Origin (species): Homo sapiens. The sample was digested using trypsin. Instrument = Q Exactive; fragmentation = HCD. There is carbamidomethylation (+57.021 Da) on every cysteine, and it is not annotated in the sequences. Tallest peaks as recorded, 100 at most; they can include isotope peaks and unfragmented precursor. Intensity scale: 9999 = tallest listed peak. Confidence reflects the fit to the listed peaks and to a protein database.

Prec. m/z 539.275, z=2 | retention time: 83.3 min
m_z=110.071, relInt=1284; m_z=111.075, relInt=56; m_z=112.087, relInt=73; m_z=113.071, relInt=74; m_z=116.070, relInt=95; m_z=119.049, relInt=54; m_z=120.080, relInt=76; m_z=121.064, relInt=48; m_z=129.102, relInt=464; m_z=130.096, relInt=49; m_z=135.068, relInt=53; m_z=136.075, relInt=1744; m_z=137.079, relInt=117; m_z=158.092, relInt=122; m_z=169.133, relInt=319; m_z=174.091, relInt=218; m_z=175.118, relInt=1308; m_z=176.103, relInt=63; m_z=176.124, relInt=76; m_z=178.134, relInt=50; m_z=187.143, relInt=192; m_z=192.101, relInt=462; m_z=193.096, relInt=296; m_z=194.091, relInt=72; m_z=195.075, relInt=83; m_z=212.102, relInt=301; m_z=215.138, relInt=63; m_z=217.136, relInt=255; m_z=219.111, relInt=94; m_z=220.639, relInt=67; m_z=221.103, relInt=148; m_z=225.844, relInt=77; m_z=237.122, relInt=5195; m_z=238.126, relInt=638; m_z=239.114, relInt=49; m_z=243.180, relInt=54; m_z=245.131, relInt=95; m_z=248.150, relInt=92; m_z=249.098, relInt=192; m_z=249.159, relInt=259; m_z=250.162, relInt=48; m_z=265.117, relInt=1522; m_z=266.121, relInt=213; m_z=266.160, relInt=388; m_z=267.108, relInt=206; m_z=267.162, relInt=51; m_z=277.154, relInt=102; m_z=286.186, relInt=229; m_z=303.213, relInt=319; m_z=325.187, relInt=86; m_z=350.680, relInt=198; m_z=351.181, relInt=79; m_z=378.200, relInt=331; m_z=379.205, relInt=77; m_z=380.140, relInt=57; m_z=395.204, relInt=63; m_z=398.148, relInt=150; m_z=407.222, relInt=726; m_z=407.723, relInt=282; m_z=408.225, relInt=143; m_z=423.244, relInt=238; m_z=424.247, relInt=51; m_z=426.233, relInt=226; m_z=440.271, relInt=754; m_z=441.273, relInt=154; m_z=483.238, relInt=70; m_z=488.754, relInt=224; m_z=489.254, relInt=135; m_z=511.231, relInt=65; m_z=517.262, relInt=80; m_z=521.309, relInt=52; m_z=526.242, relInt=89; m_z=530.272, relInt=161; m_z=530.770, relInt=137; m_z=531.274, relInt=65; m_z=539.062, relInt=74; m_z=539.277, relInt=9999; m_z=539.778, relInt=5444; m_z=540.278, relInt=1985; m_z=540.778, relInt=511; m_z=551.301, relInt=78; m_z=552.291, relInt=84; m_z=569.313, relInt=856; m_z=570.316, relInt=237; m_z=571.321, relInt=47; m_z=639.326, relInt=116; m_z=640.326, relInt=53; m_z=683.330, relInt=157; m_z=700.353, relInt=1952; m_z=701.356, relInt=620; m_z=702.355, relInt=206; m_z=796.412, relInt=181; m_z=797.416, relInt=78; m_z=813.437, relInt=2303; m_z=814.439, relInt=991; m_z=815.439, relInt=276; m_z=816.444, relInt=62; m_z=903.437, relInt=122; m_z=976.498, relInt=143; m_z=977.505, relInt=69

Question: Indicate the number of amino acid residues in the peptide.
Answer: 8 amino acid residues.

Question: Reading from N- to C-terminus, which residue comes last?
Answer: R, arginine.

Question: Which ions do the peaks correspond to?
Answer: 175.12 = y1; 303.21 = y2; 440.27 = y3; 569.31 = y4; 700.35 = y5; 350.68 = y5²⁺; 813.44 = y6; 407.22 = y6²⁺; 976.50 = y7; 488.75 = y7²⁺; 265.12 = b2; 378.20 = b3; 903.44 = b7; 158.09 = y1-NH3; 286.19 = y2-NH3; 423.24 = y3-NH3; 551.30 = y4-H2O; 552.29 = y4-NH3; 683.33 = y5-NH3; 796.41 = y6-NH3; 237.12 = a2; 530.27 = precursor-H2O²⁺; 539.28 = precursor²⁺; 217.14 = internal LM-CO; 239.11 = internal EH-CO; 245.13 = internal LM; 249.10 = internal EH-H2O; 249.16 = internal YL-CO; 266.16 = internal HK; 267.11 = internal EH; 277.15 = internal YL; 380.14 = internal MEH-H2O; 395.20 = internal EHK; 398.15 = internal MEH; 511.23 = internal LMEH; 526.24 = internal MEHK; 110.07 = H immonium; 112.09 = R-NH3 immonium; 136.08 = Y immonium; 111.08 = H immonium iso1; 137.08 = Y immonium iso1; 176.12 = y1 iso1; 238.13 = a2 iso1; 250.16 = internal YL-CO iso1; 266.12 = b2 iso1; 267.16 = internal HK iso1; 351.18 = y5²⁺ iso1; 379.21 = b3 iso1; 407.72 = y6²⁺ iso1; 408.23 = y6²⁺ iso2; 424.25 = y3-NH3 iso1; 441.27 = y3 iso1; 489.25 = y7²⁺ iso1; 530.77 = precursor-H2O²⁺ iso1; 531.27 = precursor-H2O²⁺ iso2; 539.78 = precursor²⁺ iso1; 540.28 = precursor²⁺ iso2; 540.78 = precursor²⁺ iso3; 570.32 = y4 iso1; 571.32 = y4 iso2; 701.36 = y5 iso1; 702.36 = y5 iso2; 797.42 = y6-NH3 iso1; 814.44 = y6 iso1; 815.44 = y6 iso2; 816.44 = y6 iso3; 977.51 = y7 iso1

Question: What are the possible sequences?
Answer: TYLMEHKR (confident, 99%)

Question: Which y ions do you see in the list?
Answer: y1, y2, y3, y4, y5, y6 and y7.